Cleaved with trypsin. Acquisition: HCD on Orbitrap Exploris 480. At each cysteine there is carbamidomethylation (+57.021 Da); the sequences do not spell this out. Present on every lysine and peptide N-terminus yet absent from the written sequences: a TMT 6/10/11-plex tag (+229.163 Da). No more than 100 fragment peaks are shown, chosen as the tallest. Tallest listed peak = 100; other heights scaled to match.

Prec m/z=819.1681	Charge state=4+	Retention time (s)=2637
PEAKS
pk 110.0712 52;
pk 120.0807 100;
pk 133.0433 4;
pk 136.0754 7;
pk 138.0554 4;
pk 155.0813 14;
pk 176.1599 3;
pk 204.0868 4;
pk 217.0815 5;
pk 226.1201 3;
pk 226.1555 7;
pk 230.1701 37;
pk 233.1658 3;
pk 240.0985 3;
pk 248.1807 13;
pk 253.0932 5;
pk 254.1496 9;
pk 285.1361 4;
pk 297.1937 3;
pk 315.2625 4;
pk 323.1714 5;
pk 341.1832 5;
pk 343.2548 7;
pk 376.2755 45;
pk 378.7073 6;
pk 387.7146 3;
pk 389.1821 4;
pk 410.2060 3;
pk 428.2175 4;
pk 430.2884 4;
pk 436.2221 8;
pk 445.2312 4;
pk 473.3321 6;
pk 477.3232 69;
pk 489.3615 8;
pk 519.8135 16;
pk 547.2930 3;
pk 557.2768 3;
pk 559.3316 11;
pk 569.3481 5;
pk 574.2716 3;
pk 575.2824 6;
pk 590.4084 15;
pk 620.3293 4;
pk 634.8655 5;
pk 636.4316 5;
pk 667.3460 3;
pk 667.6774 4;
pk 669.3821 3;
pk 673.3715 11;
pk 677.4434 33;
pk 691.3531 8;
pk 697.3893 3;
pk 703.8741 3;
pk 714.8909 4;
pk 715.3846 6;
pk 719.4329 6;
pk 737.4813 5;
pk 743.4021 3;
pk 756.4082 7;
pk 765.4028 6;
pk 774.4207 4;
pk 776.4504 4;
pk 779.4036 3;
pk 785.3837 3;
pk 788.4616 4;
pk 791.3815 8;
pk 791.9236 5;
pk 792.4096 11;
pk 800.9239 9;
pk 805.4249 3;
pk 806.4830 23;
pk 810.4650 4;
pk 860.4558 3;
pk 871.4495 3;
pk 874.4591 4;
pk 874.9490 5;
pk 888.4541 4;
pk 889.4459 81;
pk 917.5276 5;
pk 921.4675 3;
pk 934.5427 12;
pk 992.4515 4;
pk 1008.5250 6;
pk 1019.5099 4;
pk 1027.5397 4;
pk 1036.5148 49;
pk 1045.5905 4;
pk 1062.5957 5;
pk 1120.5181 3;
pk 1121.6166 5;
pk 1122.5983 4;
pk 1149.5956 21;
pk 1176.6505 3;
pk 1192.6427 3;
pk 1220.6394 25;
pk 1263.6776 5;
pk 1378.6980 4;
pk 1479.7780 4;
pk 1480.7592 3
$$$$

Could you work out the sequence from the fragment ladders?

Since the precursor at m/z 819.1681 has charge 4+, its neutral mass is 3272.643 Da.

y fragments, read from the C-terminus, starting with one water and one proton (19.018):
y1 376.2755: +357.2577 = K(+229.16)
y2 477.3232: +101.0477 = T
y3 590.4084: +113.0852 = L/I
y4 677.4434: +87.0350 = S
y5 806.4830: +129.0396 = E
y6 934.5427: +128.0597 = Q
y7 1062.5957: +128.0530 = Q
y8 1176.6505: +114.0548 = N
y9 1263.6776: +87.0271 = S
y10 1378.6980: +115.0204 = D
Remaining mass between the last y ion and MH+: 1894.95 = a stretch that the mass alone does not identify

b series, N-terminal end first, starting from the mass of a proton (1.007):
b1 343.2548: +342.2475 = L/I with the terminal +229.16
b2 430.2884: +87.0336 = S
b3 559.3316: +129.0432 = E
b4 673.3715: +114.0399 = N
b5 774.4207: +101.0492 = T
b6 889.4459: +115.0252 = D
b7 1036.5148: +147.0689 = F
b8 1149.5956: +113.0808 = L/I
b9 1220.6394: +71.0438 = A

The complement of y 1378.6980 lies 675.32 from b 1220.6394: a stretch that the mass alone does not identify

Partial sequence: LSENTDFLA{675.32}DSNQQESLTK. I and L are not distinguished.

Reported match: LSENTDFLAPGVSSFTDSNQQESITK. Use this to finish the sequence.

675.32: PGVSSFT, 675.323 by calculation
Whole peptide: calculated 3272.645 Da, measured 3272.643.

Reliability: 0.99
Annotation: {"120.08": "imm. F", "155.08": "int(PG)", "217.08": "int(SE)", "226.12": "int(APG)", "230.17": "tag ion", "254.15": "int(PGV)", "315.26": "a1", "341.18": "int(PGVS)", "343.25": "b1", "376.28": "y1", "428.22": "int(PGVSS)", "430.29": "b2", "477.32": "y2", "559.33": "b3", "575.28": "int(PGVSSF)", "590.41": "y3", "673.37": "b4", "677.44": "y4", "756.41": "b5-H2O", "774.42": "b5", "788.46": "y5-H2O", "806.48": "y5", "871.45": "b6-H2O", "889.45": "b6", "917.53": "y6-NH3", "934.54": "y6", "1008.53": "a7", "1036.51": "b7", "1062.60": "y7", "1149.60": "b8", "1176.65": "y8", "1192.64": "a9", "1220.64": "b9", "1263.68": "y9", "1378.70": "y10"}